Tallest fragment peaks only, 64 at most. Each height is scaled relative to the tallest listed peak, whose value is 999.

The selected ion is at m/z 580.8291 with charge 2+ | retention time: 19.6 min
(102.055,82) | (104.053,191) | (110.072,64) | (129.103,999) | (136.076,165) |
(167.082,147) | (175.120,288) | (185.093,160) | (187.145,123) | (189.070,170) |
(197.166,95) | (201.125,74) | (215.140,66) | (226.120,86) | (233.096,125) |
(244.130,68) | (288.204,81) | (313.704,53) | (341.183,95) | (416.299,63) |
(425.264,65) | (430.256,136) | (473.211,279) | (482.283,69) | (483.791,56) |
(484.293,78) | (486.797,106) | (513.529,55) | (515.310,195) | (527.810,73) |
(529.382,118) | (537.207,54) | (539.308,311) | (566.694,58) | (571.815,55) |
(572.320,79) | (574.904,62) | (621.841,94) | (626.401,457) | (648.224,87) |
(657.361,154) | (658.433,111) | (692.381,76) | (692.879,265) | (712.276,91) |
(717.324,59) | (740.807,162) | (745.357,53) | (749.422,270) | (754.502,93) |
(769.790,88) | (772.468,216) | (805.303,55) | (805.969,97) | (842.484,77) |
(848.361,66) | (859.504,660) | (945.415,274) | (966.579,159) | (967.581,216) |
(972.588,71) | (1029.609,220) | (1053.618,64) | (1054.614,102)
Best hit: MGISNELIKR, probability 99%
PTMs: none
Molecular formula: C49H89N15O15S
Calculated mass: 1159.6383 Da
Error: +4.6 ppm
Bond coverage: 8 of 9
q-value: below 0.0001
Source protein: peptidylprolyl isomerase (slyD, Q6LZQ2)
Organism: Methanococcus maripaludis
Residues the ladder does not order: I8-K9
Peak labels:
(102.055,82) = imm(E) | (104.053,191) = imm(M) | (110.072,64) = unknown | (129.103,999) = unknown | (136.076,165) = unknown |
(167.082,147) = unknown | (175.120,288) = y(1) | (185.093,160) = unknown | (187.145,123) = unknown | (189.070,170) = b(2) |
(197.166,95) = unknown | (201.125,74) = unknown | (215.140,66) = unknown | (226.120,86) = unknown | (233.096,125) = unknown |
(244.130,68) = unknown | (288.204,81) = unknown | (313.704,53) = unknown | (341.183,95) = unknown | (416.299,63) = y(3) |
(425.264,65) = unknown | (430.256,136) = y(7)^2 | (473.211,279) = unknown | (482.283,69) = unknown | (483.791,56) = unknown |
(484.293,78) = unknown | (486.797,106) = y(8)^2 | (513.529,55) = unknown | (515.310,195) = y(9)^2 | (527.810,73) = unknown |
(529.382,118) = y(4) | (537.207,54) = unknown | (539.308,311) = unknown | (566.694,58) = unknown | (571.815,55) = unknown |
(572.320,79) = prec-NH3^2 | (574.904,62) = unknown | (621.841,94) = unknown | (626.401,457) = unknown | (648.224,87) = unknown |
(657.361,154) = unknown | (658.433,111) = y(5) | (692.381,76) = unknown | (692.879,265) = unknown | (712.276,91) = unknown |
(717.324,59) = unknown | (740.807,162) = unknown | (745.357,53) = b(7) | (749.422,270) = unknown | (754.502,93) = unknown |
(769.790,88) = unknown | (772.468,216) = y(6) | (805.303,55) = unknown | (805.969,97) = unknown | (842.484,77) = y(7)-NH3 |
(848.361,66) = unknown | (859.504,660) = y(7) | (945.415,274) = unknown | (966.579,159) = unknown | (967.581,216) = unknown |
(972.588,71) = y(8) | (1029.609,220) = y(9) | (1053.618,64) = unknown | (1054.614,102) = unknown

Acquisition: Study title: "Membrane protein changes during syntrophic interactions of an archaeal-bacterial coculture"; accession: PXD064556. Species listed for the study: Nitratidesulfovibrio vulgaris str. Hildenborough and Methanococcus maripaludis S2. Conditions of this sample: material: whole cells; medium: CCMA medium, anaerobic, 37 °C; time: stationary phase. Proteins were proteolysed with trypsin. The spectra come from Orbitrap Exploris 480, and fragmentation was by HCD.